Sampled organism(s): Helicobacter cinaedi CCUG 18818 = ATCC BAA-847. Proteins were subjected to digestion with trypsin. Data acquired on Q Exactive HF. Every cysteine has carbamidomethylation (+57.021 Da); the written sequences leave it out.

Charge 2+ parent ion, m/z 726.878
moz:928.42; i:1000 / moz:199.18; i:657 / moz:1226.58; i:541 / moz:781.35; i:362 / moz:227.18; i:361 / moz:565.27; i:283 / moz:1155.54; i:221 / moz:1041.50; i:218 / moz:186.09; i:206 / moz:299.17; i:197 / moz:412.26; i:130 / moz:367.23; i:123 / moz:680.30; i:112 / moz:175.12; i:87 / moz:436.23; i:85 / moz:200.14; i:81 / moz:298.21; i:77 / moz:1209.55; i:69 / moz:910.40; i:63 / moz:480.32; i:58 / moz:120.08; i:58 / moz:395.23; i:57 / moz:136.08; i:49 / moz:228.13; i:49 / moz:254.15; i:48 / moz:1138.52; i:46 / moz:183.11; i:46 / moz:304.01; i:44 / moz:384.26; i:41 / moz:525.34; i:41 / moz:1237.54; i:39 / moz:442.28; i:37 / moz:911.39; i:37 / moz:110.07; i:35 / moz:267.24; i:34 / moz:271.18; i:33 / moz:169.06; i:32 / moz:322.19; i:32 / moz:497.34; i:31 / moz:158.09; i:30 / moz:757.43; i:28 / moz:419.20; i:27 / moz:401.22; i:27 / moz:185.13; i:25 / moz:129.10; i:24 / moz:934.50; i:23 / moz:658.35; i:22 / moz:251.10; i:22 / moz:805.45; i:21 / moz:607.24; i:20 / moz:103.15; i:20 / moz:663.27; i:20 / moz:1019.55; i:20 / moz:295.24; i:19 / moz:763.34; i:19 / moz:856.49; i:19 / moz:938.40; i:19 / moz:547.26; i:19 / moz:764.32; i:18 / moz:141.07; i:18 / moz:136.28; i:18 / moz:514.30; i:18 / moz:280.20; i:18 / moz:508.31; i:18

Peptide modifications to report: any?
No, none.

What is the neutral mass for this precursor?
Taking the proton mass 1.00728 off the m/z and then multiplying by 2 gives 1451.741 Da.

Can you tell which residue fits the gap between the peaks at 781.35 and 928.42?
Measured gap 147.07 versus residue mass 147.07: a match to phenylalanine (F).

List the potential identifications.
LIANIFTDENFR
Posterior probability: 99%
Also possible: nothing close

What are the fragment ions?
120.08 is F immonium | 158.09 is y(1)-NH3 | 175.12 is y(1) | 185.13 is internal-IA | 186.09 is internal-AN | 199.18 is a(2) | 200.14 is internal-NI-CO | 227.18 is b(2) | 228.13 is internal-NI | 280.20 is b(3)-H2O | 298.21 is b(3) | 299.17 is internal-IAN | 322.19 is y(2) | 384.26 is a(4) | 395.23 is b(4)-NH3 | 412.26 is b(4) | 419.20 is y(3)-NH3 | 436.23 is y(3) | 497.34 is a(5) | 508.31 is b(5)-NH3 | 525.34 is b(5) | 547.26 is y(4)-H2O | 565.27 is y(4) | 663.27 is y(5)-NH3 | 680.30 is y(5) | 763.34 is y(6)-H2O | 764.32 is y(6)-NH3 | 781.35 is y(6) | 910.40 is y(7)-H2O | 911.39 is y(7)-NH3 | 928.42 is y(7) | 1041.50 is y(8) | 1138.52 is y(9)-NH3 | 1155.54 is y(9) | 1209.55 is y(10)-NH3 | 1226.58 is y(10)

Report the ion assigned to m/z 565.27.
Ion y(4) is the peak at m/z 565.27: the last 4 residues (ENFR), charge 1+.

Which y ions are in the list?
y1, y2, y3, y4, y5, y6, y7, y8, y9 and y10.

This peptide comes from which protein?
Penicillin-binding protein (pbpA, A0AAI8MPT4), residues 56 to 67 (not unique: other genes encoding it, 1).

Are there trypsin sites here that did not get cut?
The peptide contains none.